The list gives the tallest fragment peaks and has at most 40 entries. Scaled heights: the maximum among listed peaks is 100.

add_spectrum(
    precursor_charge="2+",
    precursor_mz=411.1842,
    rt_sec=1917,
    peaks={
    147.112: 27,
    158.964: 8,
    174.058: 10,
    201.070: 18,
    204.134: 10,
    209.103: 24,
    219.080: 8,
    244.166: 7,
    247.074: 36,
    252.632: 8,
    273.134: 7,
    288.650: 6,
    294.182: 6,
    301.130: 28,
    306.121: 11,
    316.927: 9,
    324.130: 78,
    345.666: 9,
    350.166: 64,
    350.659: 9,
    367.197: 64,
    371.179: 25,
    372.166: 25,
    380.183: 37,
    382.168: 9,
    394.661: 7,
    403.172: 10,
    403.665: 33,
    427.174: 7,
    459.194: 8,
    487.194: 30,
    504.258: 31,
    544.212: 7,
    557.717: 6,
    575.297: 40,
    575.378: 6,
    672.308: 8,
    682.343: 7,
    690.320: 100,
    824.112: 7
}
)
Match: MDAHYGK (0.99)
Modifications: none | Formula: C35H52N10O11S | Calculated monoisotopic mass: 820.3538 Da | Error: +0.1 ppm | Bonds covered: 6 of 6 | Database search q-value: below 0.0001 | From protein: Gamma-glutamylcyclotransferase (B9G79_12025, A0A1Z3N9T7) | Position in protein: 1-7 | Residues whose order the peaks leave open: none
Annotation: 147.112 is y1 +K, 204.134 is y2 +G, 367.197 is y3 +Y, 504.258 is y4 +H, 252.632 is y4^2, 575.297 is y5 +A, 690.320 is y6 +D, 345.666 is y6^2, 247.074 is b2 +MD, 672.308 is y6-H2O, 219.080 is a2, 209.103 is AH internal, 273.134 is HY-CO internal, 301.130 is HY internal, 324.130 is DAH internal, 372.166 is AHY internal, 487.194 is DAHY internal

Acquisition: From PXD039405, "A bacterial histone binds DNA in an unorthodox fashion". Proteolysis was carried out with trypsin. MS/MS fragmentation: HCD.